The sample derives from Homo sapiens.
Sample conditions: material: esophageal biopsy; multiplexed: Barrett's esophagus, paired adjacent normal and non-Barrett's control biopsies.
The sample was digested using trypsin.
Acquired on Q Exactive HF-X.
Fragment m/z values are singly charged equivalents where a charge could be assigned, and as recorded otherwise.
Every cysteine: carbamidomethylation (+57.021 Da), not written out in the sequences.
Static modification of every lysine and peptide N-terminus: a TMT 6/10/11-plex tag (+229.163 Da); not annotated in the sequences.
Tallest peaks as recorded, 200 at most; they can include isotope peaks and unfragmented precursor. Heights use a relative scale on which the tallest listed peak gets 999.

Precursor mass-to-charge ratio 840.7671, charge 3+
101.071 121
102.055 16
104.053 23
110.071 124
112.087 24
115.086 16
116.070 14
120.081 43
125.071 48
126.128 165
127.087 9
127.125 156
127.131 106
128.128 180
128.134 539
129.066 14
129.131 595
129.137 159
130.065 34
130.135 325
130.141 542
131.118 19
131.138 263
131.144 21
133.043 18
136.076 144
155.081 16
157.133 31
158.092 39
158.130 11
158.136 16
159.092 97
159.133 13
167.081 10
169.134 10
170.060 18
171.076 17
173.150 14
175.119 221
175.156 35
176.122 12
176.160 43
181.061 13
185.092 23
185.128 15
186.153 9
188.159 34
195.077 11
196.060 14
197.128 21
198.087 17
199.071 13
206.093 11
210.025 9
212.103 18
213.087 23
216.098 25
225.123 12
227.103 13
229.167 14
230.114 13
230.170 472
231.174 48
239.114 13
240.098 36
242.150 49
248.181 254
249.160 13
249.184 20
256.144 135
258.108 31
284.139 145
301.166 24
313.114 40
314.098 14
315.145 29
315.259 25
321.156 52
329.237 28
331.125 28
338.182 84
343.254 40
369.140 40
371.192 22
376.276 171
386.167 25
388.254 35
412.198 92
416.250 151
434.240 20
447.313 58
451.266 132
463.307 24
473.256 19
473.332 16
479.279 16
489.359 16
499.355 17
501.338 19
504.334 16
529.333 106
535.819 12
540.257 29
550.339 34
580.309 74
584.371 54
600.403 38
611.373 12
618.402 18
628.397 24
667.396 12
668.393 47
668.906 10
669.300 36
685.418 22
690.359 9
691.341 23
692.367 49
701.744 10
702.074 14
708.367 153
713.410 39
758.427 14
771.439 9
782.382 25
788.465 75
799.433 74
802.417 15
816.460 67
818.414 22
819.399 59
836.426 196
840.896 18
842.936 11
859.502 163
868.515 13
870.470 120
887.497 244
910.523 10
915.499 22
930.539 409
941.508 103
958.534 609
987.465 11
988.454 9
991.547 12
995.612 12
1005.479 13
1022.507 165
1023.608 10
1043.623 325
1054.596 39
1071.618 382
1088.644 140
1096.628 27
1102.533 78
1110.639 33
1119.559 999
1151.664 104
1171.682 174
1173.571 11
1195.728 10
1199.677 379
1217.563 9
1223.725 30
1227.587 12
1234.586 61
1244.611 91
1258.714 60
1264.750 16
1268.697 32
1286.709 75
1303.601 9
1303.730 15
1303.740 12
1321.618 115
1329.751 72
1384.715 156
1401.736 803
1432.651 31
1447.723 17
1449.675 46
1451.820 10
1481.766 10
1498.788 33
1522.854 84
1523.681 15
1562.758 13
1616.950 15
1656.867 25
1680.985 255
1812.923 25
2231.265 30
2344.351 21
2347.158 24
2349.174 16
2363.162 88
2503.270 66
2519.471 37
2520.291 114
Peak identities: y1 = 175.119; y2 = 338.182; y3 = 451.266; y4 = 580.309; y5 = 708.367; y6 = 836.426; y7 = 1022.507; y8 = 1119.559; y9 = 1234.586; y10 = 1321.618; y11 = 1449.675; y12 = 1562.758; b1 = 343.254; b2 = 499.355; b3 = 628.397; b4 = 685.418; b5 = 816.460; b6 = 887.497; b7 = 958.534; b8 = 1071.618; b9 = 1199.677; b10 = 1286.709; b11 = 1401.736; b12 = 1498.788; b13++ = 842.936; b14 = 1812.923; y1-NH3 = 158.092; y2-NH3 = 321.156; y3-NH3 = 434.240; y5-H2O = 690.359; y5-NH3 = 691.341; y6-H2O = 818.414; y6-NH3 = 819.399; y7-NH3 = 1005.479; y8-NH3 = 1102.533; y9-NH3 = 1217.563; y10-H2O = 1303.601; y11-NH3 = 1432.651; b3-NH3 = 611.373; b4-NH3 = 668.393; b5-NH3 = 799.433; b6-NH3 = 870.470; b7-NH3 = 941.508; b8-NH3 = 1054.596; b10-H2O = 1268.697; b11-NH3 = 1384.715; b11-H2O++ = 692.367; b12-NH3 = 1481.766; a1 = 315.259; a3 = 600.403; a5 = 788.465; a6 = 859.502; a7 = 930.539; a8 = 1043.623; a9 = 1171.682; a10 = 1258.714; precursor = 2520.291; internal AL-CO = 157.133; internal DP-CO = 185.092; internal AL = 185.128; internal QS-H2O = 198.087; internal DP = 213.087; internal QS = 216.098; internal QE-CO = 230.114; internal QE-H2O = 240.098; internal LQ = 242.150; internal PW-CO = 256.144; internal QE = 258.108; internal PW = 284.139; internal QSD-H2O = 313.114; internal WQ = 315.145; internal QSD = 331.125; internal QEL = 371.192; internal QQE = 386.167; internal PWQ = 412.198; internal PWQQ = 540.257; internal PWQQE = 669.300; internal PWQQEL = 782.382; imm(Q) = 101.071; imm(E) = 102.055; imm(M) = 104.053; imm(R-NH3) = 112.087; imm(Y) = 136.076; imm(W) = 159.092; whole tag = 230.170; reporter ion = 126.128; reporter ion = 127.125; reporter ion = 127.131; reporter ion = 128.128; reporter ion = 128.134; reporter ion = 129.131; reporter ion = 129.137; reporter ion = 130.135; reporter ion = 130.141; reporter ion = 131.138; reporter ion = 131.144; y1 iso1 = 176.122; whole tag iso1 = 231.174
Assignment: IREGMAALQSDPWQQELYR - firm, 99%
PTMs: only the fixed ones | Formula: C108[13C]4H175N30[15N]O33S | Monoisotopic mass: 2519.2794 Da | Intensity explained: 78% | Bonds covered: 18 of 18 | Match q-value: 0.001 | Protein: Very long-chain specific acyl-CoA dehydrogenase, mitochondrial (ACADVL, P49748) | Residues: 614-632 | Species: Homo sapiens | Precursor neutral mass: 2519.279 Da | Order taken from the database: none